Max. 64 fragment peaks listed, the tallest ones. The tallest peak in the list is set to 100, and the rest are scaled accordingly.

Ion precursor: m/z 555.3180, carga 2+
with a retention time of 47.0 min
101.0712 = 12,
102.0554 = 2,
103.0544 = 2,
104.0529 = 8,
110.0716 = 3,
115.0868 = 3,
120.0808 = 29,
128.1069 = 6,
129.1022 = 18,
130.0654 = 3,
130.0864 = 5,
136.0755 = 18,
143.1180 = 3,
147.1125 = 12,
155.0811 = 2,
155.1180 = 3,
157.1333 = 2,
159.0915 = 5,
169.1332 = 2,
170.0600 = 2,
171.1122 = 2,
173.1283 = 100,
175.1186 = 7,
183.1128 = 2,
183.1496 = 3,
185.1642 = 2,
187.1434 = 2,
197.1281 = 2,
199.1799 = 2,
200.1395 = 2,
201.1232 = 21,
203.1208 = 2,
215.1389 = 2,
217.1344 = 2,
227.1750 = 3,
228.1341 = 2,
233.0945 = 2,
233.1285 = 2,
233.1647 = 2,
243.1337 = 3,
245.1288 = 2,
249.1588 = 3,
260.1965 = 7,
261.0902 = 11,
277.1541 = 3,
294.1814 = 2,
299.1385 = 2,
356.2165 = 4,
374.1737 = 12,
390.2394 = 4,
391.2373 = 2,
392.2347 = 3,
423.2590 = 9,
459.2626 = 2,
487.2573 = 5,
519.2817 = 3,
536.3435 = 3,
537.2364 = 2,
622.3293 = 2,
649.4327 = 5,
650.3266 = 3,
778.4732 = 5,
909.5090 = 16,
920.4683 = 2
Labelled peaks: 102.06 imm E | 104.05 imm M | 129.10 y1-H2O | 130.09 y1-NH3 | 136.08 imm Y | 147.11 y1 | 173.13 a2 | 183.11 b2-H2O | 199.18 internal LL-CO | 201.12 b2 | 215.14 internal EL-CO | 227.18 internal LL | 233.09 internal ME-CO | 243.13 internal EL | 249.16 internal LY-CO | 260.20 y2 | 261.09 internal ME | 277.15 internal LY | 356.22 internal ELL | 374.17 internal MEL | 390.24 internal LLY | 423.26 y3 | 487.26 internal MELL | 519.28 internal ELLY | 536.34 y4 | 649.43 y5 | 778.47 y6 | 909.51 y7
Suggested sequence: TVMELLYLK (confidence 0.99)
Modifications: none
Calculated mass: 1108.6202 Da
Error: +1.1 ppm
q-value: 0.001
Neutral mass: 1108.621 Da
Residues whose order the peaks leave open: T1-V2

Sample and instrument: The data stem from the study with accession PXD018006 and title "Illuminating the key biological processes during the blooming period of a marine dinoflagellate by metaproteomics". The sample was taken from Prorocentrum donghaiense. Trypsin digestion, Strata-X C18 desalting, high-pH reversed-phase fractionation into 10 fractions, each analysed twice by nano-LC-MS/MS on a Q Exactive HF, data-dependent top-30 acquisition, label-free. Sample details: material: cells (field phytoplankton); setting: coastal sea, dinoflagellate bloom area; extract: tryptic peptides, high-pH reversed-phase fraction. The digestion used trypsin. Instrument: Q Exactive HF; fragmentation: HCD.